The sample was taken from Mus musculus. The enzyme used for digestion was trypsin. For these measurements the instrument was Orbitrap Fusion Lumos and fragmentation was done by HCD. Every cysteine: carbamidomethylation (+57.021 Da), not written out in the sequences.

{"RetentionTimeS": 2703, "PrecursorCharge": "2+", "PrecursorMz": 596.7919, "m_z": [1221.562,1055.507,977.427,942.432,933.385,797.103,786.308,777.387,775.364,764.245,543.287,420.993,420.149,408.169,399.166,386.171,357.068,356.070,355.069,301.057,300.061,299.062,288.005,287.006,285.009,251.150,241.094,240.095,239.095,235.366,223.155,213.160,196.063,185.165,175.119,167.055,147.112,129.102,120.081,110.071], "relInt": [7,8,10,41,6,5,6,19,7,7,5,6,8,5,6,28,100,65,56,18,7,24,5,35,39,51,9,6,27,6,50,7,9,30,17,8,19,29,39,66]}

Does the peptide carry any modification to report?
No, none.

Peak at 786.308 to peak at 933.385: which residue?
The gap comes to 147.077. The residue that fits is phenylalanine (F), residue mass 147.068.

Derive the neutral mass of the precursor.
Applying (m/z − 1.00728) × 2 yields 1191.569 Da.

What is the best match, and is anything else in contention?
HLGSSCGSFIK
How sure: very strong, 99%

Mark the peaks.
- y1 +K, 147.112
- y9, 942.432
- y10 +L, 1055.507
- b2 +HL, 251.150
- b8, 786.308
- b9 +F, 933.385
- y1-H2O, 129.102
- a2, 223.155
- H immonium, 110.071
- F immonium, 120.081

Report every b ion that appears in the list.
b2, b8 and b9.

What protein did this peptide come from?
Steroid hormone receptor ERR2 (Esrrb, Q61539), residues 7 to 17.

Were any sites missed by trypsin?
The peptide contains none.